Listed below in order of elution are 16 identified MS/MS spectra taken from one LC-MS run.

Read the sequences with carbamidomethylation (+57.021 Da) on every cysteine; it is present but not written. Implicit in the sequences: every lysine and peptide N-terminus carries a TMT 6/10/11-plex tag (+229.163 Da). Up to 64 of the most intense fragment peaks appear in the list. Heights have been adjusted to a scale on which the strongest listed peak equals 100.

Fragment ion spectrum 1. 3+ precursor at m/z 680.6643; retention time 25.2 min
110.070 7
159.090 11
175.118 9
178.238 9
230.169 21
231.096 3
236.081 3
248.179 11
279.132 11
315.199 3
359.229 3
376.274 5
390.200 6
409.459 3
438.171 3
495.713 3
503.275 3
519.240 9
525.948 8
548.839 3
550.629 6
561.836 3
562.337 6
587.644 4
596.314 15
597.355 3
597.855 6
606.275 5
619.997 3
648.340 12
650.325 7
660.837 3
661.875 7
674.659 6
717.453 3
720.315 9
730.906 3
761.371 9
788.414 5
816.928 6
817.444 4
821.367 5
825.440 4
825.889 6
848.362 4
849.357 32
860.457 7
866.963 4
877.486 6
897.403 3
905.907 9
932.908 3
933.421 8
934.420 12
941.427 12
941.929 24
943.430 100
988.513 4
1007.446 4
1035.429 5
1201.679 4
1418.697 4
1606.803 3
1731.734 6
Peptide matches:
1) CESNEWQCANKR (prob. 99%)
Chemical formula: C78[13C]8H136N24[15N]2O27S2; Explained intensity: 36%; Protein's organism: Felis catus
Fragment assignments: {"175.118": "y(1) +R", "717.453": "y(4) +ANK", "359.229": "y(4) 2+", "877.486": "y(5) +C", "503.275": "y(6) 2+ +Q", "596.314": "y(7) 2+ +W", "660.837": "y(8) 2+ +E", "761.371": "y(10) 2+ +SN", "825.889": "y(11) 2+ +E", "390.200": "b(1) +C", "519.240": "b(2) +E", "606.275": "b(3) +S", "720.315": "b(4) +N", "849.357": "b(5) +E", "1035.429": "b(6) +W", "933.421": "b(11) 2+", "315.199": "y(3)-NH3 2+", "860.457": "y(5)-NH3", "988.513": "y(6)-NH3", "821.367": "a(5)", "1007.446": "a(6)", "674.659": "p-H2O 3+", "159.090": "immonium W", "230.169": "intact tag"}

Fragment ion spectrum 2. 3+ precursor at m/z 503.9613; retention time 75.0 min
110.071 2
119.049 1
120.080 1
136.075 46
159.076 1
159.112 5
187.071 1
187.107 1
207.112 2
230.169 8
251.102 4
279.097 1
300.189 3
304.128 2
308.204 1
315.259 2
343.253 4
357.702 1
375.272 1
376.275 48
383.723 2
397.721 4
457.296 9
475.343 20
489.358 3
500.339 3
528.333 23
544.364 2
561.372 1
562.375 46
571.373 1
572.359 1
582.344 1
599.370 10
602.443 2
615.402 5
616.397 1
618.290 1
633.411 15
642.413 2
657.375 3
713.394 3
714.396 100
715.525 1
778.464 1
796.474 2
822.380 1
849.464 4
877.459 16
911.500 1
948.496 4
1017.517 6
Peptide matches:
1) INAADYASVK (prob. 99%)
Chemical formula: C62[13C]8H114N14[15N]2O20; Explained intensity: 91%; Protein's organism: Felis catus
Fragment assignments: {"376.275": "y(1) +K", "475.343": "y(2) +V", "562.375": "y(3) +S", "633.411": "y(4) +A", "796.474": "y(5) +Y", "911.500": "y(6) +D", "343.253": "b(1) +I", "457.296": "b(2) +N", "528.333": "b(3) +A", "599.370": "b(4) +A", "714.396": "b(5) +D", "877.459": "b(6) +Y", "948.496": "b(7) +A", "544.364": "y(3)-H2O", "615.402": "y(4)-H2O", "308.204": "y(4)-H2O 2+", "778.464": "y(5)-H2O", "582.344": "b(4)-NH3", "1017.517": "b(8)-H2O", "315.259": "a(1)", "500.339": "a(3)", "571.373": "a(4)", "849.464": "a(6)", "159.076": "internal AS", "159.112": "internal SV-CO", "187.071": "internal AD", "187.107": "internal SV", "251.102": "internal DY-CO", "279.097": "internal DY", "136.075": "immonium Y", "230.169": "intact tag"}

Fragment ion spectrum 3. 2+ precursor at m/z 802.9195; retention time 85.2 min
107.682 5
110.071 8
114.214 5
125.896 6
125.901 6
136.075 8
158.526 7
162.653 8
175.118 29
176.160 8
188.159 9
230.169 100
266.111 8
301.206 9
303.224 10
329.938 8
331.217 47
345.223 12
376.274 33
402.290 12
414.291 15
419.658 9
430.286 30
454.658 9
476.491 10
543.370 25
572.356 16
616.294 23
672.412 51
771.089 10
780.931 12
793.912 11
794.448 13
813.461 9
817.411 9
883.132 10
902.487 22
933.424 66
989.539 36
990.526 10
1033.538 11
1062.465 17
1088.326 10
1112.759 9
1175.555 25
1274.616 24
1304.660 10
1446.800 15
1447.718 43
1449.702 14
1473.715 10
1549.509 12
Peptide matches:
1) TVIEPMACEGLR (prob. 99%)
Chemical formula: C65[13C]4H118N17[15N]O21S2; Explained intensity: 49%; Protein's organism: Felis catus
Fragment assignments: {"175.118": "y(1) +R", "345.223": "y(3) +GL", "933.424": "y(8)", "1062.465": "y(9) +E", "1175.555": "y(10) +I", "1274.616": "y(11) +V", "331.217": "b(1) +T", "430.286": "b(2) +V", "543.370": "b(3) +I", "672.412": "b(4) +E", "303.224": "a(1)", "402.290": "a(2)", "793.912": "p-H2O 2+", "230.169": "intact tag"}

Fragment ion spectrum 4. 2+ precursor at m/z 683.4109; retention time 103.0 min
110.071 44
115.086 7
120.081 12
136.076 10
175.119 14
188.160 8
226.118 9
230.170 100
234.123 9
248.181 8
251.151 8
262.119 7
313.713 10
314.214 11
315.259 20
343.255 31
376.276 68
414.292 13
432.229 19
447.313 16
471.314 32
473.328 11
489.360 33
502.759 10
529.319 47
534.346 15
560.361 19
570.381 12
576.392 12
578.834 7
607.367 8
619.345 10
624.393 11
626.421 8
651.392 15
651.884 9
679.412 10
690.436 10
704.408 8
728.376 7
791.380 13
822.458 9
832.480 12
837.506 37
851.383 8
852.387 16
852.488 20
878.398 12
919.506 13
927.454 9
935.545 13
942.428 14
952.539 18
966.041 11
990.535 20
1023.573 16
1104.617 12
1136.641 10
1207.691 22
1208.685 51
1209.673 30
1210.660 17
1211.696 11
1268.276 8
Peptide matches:
1) LADFGVSAK (prob. 99%)
Chemical formula: C57[13C]8H106N12[15N]2O17; Explained intensity: 38%
Fragment assignments: {"376.276": "y(1) +K", "447.313": "y(2) +A", "534.346": "y(3) +S", "690.436": "y(5) +GV", "837.506": "y(6) +F", "952.539": "y(7) +D", "1023.573": "y(8) +A", "343.255": "b(1) +L", "414.292": "b(2) +A", "529.319": "b(3) +D", "832.480": "b(6) +FGV", "919.506": "b(7) +S", "315.259": "a(1)", "120.081": "immonium F", "230.170": "intact tag"}

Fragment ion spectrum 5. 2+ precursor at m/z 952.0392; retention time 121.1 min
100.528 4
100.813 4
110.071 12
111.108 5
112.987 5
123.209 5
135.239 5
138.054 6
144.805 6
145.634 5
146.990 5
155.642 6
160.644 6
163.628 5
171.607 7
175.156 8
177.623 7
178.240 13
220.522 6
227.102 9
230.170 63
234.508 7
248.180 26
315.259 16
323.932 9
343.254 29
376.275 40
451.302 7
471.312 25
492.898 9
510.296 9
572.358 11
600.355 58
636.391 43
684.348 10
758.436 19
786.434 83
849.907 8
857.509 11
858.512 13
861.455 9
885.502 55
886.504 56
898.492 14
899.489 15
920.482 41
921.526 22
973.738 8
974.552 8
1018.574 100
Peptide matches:
1) IQEWVPPSTPYK (prob. 99%)
Chemical formula: C85[13C]8H141N17[15N]2O23; Explained intensity: 66%
Fragment assignments: {"376.275": "y(1) +K", "636.391": "y(3) +PY", "921.526": "y(6) +PST", "1018.574": "y(7) +P", "343.254": "b(1) +I", "471.312": "b(2) +Q", "600.355": "b(3) +E", "786.434": "b(4) +W", "885.502": "b(5) +V", "315.259": "a(1)", "572.358": "a(3)", "758.436": "a(4)", "857.509": "a(5)", "230.170": "intact tag", "886.504": "b(5) isotope"}

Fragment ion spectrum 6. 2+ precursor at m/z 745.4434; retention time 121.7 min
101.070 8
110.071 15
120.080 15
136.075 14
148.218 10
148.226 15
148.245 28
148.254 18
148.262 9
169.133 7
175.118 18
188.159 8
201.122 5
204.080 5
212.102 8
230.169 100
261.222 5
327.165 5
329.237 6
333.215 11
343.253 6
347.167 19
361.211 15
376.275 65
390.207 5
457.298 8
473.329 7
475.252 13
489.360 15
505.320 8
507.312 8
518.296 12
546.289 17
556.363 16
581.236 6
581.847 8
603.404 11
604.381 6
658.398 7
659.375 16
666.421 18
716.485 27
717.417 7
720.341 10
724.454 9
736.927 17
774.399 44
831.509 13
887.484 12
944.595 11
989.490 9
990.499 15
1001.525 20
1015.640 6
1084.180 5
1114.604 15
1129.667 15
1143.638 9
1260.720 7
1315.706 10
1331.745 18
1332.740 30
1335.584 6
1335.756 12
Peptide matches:
1) MNALDLNLK (prob. 99%)
Chemical formula: C60[13C]8H118N14[15N]2O18S; Explained intensity: 49%; Protein's organism: Felis catus
Fragment assignments: {"376.275": "y(1) +K", "489.360": "y(2) +L", "603.404": "y(3) +N", "716.485": "y(4) +L", "831.509": "y(5) +D", "944.595": "y(6) +L", "1015.640": "y(7) +A", "1129.667": "y(8) +N", "361.211": "b(1) +M", "475.252": "b(2) +N", "546.289": "b(3) +A", "659.375": "b(4) +L", "774.399": "b(5) +D", "887.484": "b(6) +L", "1001.525": "b(7) +N", "1114.604": "b(8) +L", "333.215": "a(1)", "518.296": "a(3)", "736.927": "p-NH3 2+", "230.169": "intact tag"}

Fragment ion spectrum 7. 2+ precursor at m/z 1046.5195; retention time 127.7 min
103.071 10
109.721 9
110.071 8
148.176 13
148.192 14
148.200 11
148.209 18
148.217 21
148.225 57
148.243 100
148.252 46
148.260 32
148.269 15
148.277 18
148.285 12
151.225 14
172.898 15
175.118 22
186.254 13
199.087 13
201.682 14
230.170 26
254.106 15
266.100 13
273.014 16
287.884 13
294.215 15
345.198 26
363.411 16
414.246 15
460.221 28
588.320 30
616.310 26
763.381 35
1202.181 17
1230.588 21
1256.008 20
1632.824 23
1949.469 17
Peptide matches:
1) DDGVFVQEVMQNSPAAR (prob. 90%)
Chemical formula: C86[13C]4H143N24[15N]O30S; Explained intensity: 30%; Protein's organism: Felis catus
Fragment assignments: {"175.118": "y(1) +R", "414.246": "y(4) +PAA", "1230.588": "y(11)", "1632.824": "y(15)", "345.198": "b(1) +D", "460.221": "b(2) +D", "616.310": "b(4) +GV", "763.381": "b(5) +F", "588.320": "a(4)", "230.170": "intact tag"}

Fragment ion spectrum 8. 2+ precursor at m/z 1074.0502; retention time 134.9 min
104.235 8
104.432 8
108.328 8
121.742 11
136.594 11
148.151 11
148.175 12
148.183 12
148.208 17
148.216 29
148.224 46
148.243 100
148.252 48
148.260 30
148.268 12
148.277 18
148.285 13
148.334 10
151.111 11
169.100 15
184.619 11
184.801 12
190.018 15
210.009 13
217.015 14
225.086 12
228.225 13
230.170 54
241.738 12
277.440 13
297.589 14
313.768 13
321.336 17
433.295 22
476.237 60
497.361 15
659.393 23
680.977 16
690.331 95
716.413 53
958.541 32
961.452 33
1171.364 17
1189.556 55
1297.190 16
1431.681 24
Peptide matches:
1) MDVDVGDIDIEGPEGK (prob. 90%)
Chemical formula: C86[13C]8H153N19[15N]2O33S; Explained intensity: 41%; Protein's organism: Felis catus
Fragment assignments: {"433.295": "y(2) +GK", "659.393": "y(4) +PE", "716.413": "y(5) +G", "958.541": "y(7) +IE", "476.237": "b(2) +MD", "690.331": "b(4) +VD", "961.452": "b(7) +VGD", "1189.556": "b(9) +ID", "1431.681": "b(11) +IE", "230.170": "intact tag"}

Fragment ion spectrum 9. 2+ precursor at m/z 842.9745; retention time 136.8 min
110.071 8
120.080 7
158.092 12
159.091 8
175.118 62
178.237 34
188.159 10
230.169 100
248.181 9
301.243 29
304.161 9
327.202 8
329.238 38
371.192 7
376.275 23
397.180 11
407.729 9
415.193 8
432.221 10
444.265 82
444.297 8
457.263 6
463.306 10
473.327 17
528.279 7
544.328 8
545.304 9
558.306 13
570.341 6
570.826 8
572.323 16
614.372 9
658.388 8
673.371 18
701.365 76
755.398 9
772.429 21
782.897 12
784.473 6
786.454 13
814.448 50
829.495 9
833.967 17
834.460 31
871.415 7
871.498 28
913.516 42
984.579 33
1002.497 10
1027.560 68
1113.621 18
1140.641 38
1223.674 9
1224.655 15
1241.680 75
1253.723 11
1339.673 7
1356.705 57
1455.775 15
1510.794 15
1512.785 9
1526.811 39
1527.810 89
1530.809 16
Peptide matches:
1) VDQEIVNIIQER (prob. 99%)
Chemical formula: C70[13C]4H126N19[15N]O24; Explained intensity: 71%; Protein's organism: Felis catus
Fragment assignments: {"175.118": "y(1) +R", "304.161": "y(2) +E", "432.221": "y(3) +Q", "545.304": "y(4) +I", "658.388": "y(5) +I", "772.429": "y(6) +N", "871.498": "y(7) +V", "984.579": "y(8) +I", "1113.621": "y(9) +E", "1241.680": "y(10) +Q", "1356.705": "y(11) +D", "329.238": "b(1) +V", "444.265": "b(2) +D", "572.323": "b(3) +Q", "701.365": "b(4) +E", "814.448": "b(5) +I", "913.516": "b(6) +V", "1027.560": "b(7) +N", "1140.641": "b(8) +I", "1253.723": "b(9) +I", "158.092": "y(1)-NH3", "415.193": "y(3)-NH3", "528.279": "y(4)-NH3", "755.398": "y(6)-NH3", "1223.674": "y(10)-H2O", "1224.655": "y(10)-NH3", "1339.673": "y(11)-NH3", "301.243": "a(1)", "544.328": "a(3)", "673.371": "a(4)", "786.454": "a(5)", "833.967": "p-H2O 2+", "834.460": "p-NH3 2+", "327.202": "internal IVN", "371.192": "internal QEI", "230.169": "intact tag"}

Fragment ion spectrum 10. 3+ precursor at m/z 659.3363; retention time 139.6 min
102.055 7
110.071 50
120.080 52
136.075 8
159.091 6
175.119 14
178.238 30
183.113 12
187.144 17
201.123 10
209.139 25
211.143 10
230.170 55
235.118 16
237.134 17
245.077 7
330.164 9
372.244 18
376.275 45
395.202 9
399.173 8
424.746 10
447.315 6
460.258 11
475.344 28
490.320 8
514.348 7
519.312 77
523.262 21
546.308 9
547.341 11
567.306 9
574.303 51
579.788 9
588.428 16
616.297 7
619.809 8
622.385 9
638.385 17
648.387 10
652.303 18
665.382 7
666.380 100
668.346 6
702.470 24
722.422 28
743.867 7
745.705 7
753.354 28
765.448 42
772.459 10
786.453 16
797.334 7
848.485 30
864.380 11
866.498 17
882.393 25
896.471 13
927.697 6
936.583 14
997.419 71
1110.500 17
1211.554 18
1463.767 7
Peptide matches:
1) AAFFVTLDETEQGYR (prob. 99%)
Chemical formula: C87[13C]4H135N20[15N]O28; Explained intensity: 54%
Fragment assignments: {"175.119": "y(1) +R", "395.202": "y(3) +GY", "523.262": "y(4) +Q", "652.303": "y(5) +E", "753.354": "y(6) +T", "882.393": "y(7) +E", "997.419": "y(8) +D", "1110.500": "y(9) +L", "1211.554": "y(10) +T", "372.244": "b(2) +AA", "519.312": "b(3) +F", "666.380": "b(4) +F", "765.448": "b(5) +V", "866.498": "b(6) +T", "864.380": "y(7)-H2O", "848.485": "b(6)-H2O", "638.385": "a(4)", "183.113": "internal VT-H2O", "201.123": "internal VT", "245.077": "internal DE", "330.164": "internal TLD", "102.055": "immonium E", "120.080": "immonium F", "136.075": "immonium Y", "230.170": "intact tag"}

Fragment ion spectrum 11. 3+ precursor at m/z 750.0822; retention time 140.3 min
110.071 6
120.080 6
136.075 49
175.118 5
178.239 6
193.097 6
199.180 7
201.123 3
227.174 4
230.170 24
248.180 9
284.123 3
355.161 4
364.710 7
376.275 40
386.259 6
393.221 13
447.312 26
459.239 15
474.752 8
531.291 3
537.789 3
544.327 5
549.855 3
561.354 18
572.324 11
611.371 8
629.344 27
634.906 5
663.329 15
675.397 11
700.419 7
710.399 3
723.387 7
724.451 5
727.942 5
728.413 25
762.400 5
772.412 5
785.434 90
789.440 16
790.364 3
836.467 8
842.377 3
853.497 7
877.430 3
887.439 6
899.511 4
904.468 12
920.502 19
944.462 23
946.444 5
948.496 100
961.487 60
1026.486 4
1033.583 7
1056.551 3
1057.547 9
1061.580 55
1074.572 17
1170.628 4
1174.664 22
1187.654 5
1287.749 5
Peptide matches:
1) NDLGVGYLLIGDNNNAK (prob. 99%)
Chemical formula: C93[13C]8H164N24[15N]2O31; Explained intensity: 80%; Protein's organism: Felis catus
Fragment assignments: {"376.275": "y(1) +K", "447.312": "y(2) +A", "561.354": "y(3) +N", "675.397": "y(4) +N", "789.440": "y(5) +N", "904.468": "y(6) +D", "961.487": "y(7) +G", "1074.572": "y(8) +I", "537.789": "y(8) 2+", "1187.654": "y(9) +L", "459.239": "b(2) +ND", "572.324": "b(3) +L", "629.344": "b(4) +G", "728.413": "b(5) +V", "785.434": "b(6) +G", "948.496": "b(7) +Y", "1061.580": "b(8) +L", "1174.664": "b(9) +L", "1287.749": "b(10) +I", "772.412": "y(5)-NH3", "887.439": "y(6)-NH3", "944.462": "y(7)-NH3", "1057.547": "y(8)-NH3", "1170.628": "y(9)-NH3", "710.399": "b(5)-H2O", "544.327": "a(3)", "700.419": "a(5)", "920.502": "a(7)", "1033.583": "a(8)", "199.180": "internal LL-CO", "227.174": "internal LL", "136.075": "immonium Y", "230.170": "intact tag"}
Likely interfering peptide: DGFNPADVEAGLYGSHLHVWDWQR (4+), giving y(1) 175.118, b(4) 663.329, y(5) 790.364, b(7) 946.444, y(7) 1026.486

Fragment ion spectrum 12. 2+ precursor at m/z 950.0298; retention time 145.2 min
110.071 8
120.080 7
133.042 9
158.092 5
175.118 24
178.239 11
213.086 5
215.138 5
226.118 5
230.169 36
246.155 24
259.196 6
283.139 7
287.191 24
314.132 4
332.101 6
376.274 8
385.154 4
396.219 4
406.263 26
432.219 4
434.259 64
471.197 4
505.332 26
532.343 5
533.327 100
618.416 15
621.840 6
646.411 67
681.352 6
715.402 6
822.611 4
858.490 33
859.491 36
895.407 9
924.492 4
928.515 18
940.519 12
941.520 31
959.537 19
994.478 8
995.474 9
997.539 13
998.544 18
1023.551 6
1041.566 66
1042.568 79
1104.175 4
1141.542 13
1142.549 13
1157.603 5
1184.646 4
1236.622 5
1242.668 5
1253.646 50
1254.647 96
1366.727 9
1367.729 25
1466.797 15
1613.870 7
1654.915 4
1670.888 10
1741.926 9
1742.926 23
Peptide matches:
1) GFVLPDTPQGLLGEAR (prob. 99%)
Chemical formula: C83[13C]4H140N21[15N]O25; Explained intensity: 65%; Protein's organism: Felis catus
Fragment assignments: {"175.118": "y(1) +R", "246.155": "y(2) +A", "432.219": "y(4) +GE", "715.402": "y(7) +GLL", "940.519": "y(9) +PQ", "1041.566": "y(10) +T", "1253.646": "y(12) +PD", "1366.727": "y(13) +L", "287.191": "b(1) +G", "434.259": "b(2) +F", "533.327": "b(3) +V", "646.411": "b(4) +L", "858.490": "b(6) +PD", "959.537": "b(7) +T", "1184.646": "b(9) +PQ", "158.092": "y(1)-NH3", "1023.551": "y(10)-H2O", "1236.622": "y(12)-NH3", "259.196": "a(1)", "406.263": "a(2)", "505.332": "a(3)", "618.416": "a(4)", "941.520": "p-NH3 2+", "213.086": "internal PD", "226.118": "internal PQ", "283.139": "internal PQG", "314.132": "internal PDT", "120.080": "immonium F", "230.169": "intact tag", "1042.568": "y(10) isotope"}

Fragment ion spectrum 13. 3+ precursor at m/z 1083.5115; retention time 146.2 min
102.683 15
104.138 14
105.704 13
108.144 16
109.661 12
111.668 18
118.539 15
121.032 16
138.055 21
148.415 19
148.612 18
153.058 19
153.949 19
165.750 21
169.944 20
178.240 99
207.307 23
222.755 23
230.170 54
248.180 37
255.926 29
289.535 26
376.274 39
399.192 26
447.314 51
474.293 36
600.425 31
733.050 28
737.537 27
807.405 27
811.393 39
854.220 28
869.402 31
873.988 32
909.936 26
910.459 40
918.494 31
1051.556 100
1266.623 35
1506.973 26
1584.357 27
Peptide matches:
1) YDATMVEINPMVEDSDGAVLCM[Oxidation]DAK (prob. 90%)
Chemical formula: C131[13C]8H224N30[15N]2O48S4; Explained intensity: 26%; Protein's organism: Felis catus
Fragment assignments: {"376.274": "y(1) +K", "447.314": "y(2) +A", "869.402": "y(5) +CM[Oxidation]D", "811.393": "b(5)", "910.459": "b(6) +V", "1266.623": "b(9) +EIN", "918.494": "y(6)-CH4SO", "230.170": "intact tag"}

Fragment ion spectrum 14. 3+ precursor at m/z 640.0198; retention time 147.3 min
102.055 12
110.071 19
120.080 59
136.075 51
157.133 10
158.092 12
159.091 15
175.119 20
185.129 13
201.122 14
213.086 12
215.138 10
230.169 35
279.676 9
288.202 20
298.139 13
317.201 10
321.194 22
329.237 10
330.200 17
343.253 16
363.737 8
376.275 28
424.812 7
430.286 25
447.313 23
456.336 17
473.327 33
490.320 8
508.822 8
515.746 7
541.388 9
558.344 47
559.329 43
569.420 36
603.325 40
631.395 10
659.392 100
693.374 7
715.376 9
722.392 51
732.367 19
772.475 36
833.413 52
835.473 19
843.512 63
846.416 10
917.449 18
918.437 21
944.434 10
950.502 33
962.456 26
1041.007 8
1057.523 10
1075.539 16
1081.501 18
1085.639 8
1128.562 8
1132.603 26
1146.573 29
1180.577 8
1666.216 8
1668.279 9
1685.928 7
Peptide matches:
1) SLQTLALETEWELR (prob. 99%)
Chemical formula: C83[13C]4H141N20[15N]O27; Explained intensity: 47%; Protein's organism: Felis catus
Fragment assignments: {"175.119": "y(1) +R", "288.202": "y(2) +L", "603.325": "y(4) +WE", "732.367": "y(5) +E", "833.413": "y(6) +T", "962.456": "y(7) +E", "1075.539": "y(8) +L", "1146.573": "y(9) +A", "317.201": "b(1) +S", "430.286": "b(2) +L", "558.344": "b(3) +Q", "659.392": "b(4) +T", "772.475": "b(5) +L", "843.512": "b(6) +A", "1085.639": "b(8) +LE", "158.092": "y(1)-NH3", "1057.523": "y(8)-H2O", "1128.562": "y(9)-H2O", "631.395": "a(4)", "157.133": "internal LA-CO", "185.129": "internal LA", "215.138": "internal TL", "102.055": "immonium E", "159.091": "immonium W", "230.169": "intact tag"}

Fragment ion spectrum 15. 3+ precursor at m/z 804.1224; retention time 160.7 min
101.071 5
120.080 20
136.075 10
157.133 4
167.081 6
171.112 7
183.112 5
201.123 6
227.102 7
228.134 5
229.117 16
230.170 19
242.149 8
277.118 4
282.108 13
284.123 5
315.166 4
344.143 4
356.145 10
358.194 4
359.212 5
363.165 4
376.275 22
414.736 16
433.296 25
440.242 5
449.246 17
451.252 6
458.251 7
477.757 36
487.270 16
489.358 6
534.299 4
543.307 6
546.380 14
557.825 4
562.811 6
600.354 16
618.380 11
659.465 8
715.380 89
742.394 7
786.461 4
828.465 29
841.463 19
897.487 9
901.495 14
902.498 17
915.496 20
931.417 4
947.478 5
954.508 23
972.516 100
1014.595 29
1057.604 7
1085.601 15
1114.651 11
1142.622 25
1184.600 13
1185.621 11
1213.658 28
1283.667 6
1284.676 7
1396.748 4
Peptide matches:
1) YVYSVLDDVIPEEILGK (prob. 99%)
Chemical formula: C107[13C]8H182N20[15N]2O33; Explained intensity: 20%; Protein's organism: Felis catus
Fragment assignments: {"376.275": "y(1) +K", "433.296": "y(2) +G", "546.380": "y(3) +L", "659.465": "y(4) +I", "1014.595": "y(7) +PEE", "742.394": "b(4)", "841.463": "b(5) +V", "1184.600": "b(8) +LDD", "1283.667": "b(9) +V", "1396.748": "b(10) +I", "136.075": "immonium Y", "230.170": "intact tag", "1284.676": "b(9) isotope"}

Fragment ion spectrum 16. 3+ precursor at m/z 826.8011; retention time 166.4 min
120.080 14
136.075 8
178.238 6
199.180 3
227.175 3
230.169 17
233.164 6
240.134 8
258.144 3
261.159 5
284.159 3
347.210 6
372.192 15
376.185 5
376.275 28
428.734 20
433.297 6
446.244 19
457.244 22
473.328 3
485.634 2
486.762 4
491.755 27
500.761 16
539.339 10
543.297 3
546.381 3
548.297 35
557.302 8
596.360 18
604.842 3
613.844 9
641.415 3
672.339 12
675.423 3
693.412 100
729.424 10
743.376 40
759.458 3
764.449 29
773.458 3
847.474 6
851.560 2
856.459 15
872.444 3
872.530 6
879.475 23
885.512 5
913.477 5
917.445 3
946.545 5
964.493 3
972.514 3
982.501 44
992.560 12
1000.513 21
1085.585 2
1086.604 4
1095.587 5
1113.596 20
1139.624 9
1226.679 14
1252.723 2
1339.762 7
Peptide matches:
1) TDPEALGSLLLFLDAPGYK (prob. 99%)
Chemical formula: C110[13C]8H186N22[15N]2O33; Explained intensity: 68%; Protein's organism: Felis catus
Fragment assignments: {"376.275": "y(1) +K", "539.339": "y(2) +Y", "596.360": "y(3) +G", "693.412": "y(4) +P", "347.210": "y(4) 2+", "764.449": "y(5) +A", "879.475": "y(6) +D", "992.560": "y(7) +L", "1139.624": "y(8) +F", "446.244": "b(2) +TD", "543.297": "b(3) +P", "672.339": "b(4) +E", "743.376": "b(5) +A", "856.459": "b(6) +L", "913.477": "b(7) +G", "1000.513": "b(8) +S", "1113.596": "b(9) +L", "1226.679": "b(10) +L", "1339.762": "b(11) +L", "982.501": "b(8)-H2O", "1095.587": "b(9)-H2O", "972.514": "a(8)", "199.180": "internal LL-CO", "227.175": "internal LL", "233.164": "internal LF-CO", "240.134": "internal LGS-H2O", "258.144": "internal LGS", "261.159": "internal LF", "376.185": "internal FLD", "120.080": "immonium F", "136.075": "immonium Y", "230.169": "intact tag"}

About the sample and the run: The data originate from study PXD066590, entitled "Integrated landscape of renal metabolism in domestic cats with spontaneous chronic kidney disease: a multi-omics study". Material from Felis catus was analysed. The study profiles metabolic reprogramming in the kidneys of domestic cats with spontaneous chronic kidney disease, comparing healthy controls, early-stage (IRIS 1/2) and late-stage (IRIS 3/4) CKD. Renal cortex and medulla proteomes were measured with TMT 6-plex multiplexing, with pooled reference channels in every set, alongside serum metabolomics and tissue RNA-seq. Conditions of this sample: material: kidney cortex. The protease here was trypsin. For these measurements the instrument was Orbitrap Fusion Lumos.